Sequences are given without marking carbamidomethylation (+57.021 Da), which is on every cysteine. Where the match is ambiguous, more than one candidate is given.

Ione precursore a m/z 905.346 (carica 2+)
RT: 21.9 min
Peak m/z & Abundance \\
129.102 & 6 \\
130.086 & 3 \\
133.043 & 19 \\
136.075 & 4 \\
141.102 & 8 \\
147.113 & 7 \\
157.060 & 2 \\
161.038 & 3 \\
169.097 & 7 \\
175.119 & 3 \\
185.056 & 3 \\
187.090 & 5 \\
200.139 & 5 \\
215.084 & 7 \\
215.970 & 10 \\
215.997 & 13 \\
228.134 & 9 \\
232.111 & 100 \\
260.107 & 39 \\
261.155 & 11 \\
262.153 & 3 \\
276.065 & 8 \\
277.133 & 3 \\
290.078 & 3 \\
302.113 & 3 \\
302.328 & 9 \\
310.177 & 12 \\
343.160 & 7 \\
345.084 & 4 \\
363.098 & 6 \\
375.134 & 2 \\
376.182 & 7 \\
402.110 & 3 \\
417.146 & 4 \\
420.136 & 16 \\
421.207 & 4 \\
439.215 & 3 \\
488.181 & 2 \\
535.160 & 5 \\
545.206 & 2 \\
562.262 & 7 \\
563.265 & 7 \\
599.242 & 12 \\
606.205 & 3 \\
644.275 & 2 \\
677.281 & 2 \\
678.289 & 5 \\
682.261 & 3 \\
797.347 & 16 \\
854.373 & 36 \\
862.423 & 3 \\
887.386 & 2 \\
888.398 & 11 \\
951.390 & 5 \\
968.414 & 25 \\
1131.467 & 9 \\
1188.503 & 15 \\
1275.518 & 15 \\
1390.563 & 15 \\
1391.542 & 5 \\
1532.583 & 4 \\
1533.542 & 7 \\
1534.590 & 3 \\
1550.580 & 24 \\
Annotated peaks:
- 232.111: a2
- 260.107: b2
- 854.373: y7
- 968.414: y8
- 1550.580: y13
- 133.043: a1
- 420.136: b3
- 797.347: y6
- 1275.518: y11
- 1188.503: y10
- 1390.563: y12
- 599.242: y4
- 310.177: y2
- 1131.467: y9
- 276.065: internal CD
- 1533.542: y13-17
- 147.113: y1
- 129.102: y1-18
- 363.098: internal CDS
- 951.390: y8-17
- 535.160: b4
- 136.075: imm. Y
- 345.084: internal CDS-18
- 421.207: y3-18
- 1532.583: y13-18
- 130.086: y1-17
- 290.078: internal CE
- 439.215: y3
- 488.181: internal PTCE
- 375.134: internal VCD
Likeliest peptide: CVCDSGYNGPTCEYK
Chance of being right: 99%
Mods: only the fixed ones | Matched intensity: 70% | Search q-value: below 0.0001 | Precursor neutral mass: 1808.677 Da

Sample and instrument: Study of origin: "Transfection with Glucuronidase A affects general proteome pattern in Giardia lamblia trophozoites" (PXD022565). The sample was taken from Giardia duodenalis assemblage B. Recorded for this sample: strain: WBC6; material: trophozoites; genotype: wild type (untransfected); medium: modified TYI-S-33. Proteins were cut into peptides with trypsin. Fragmentation: HCD; instrument: Q Exactive HF.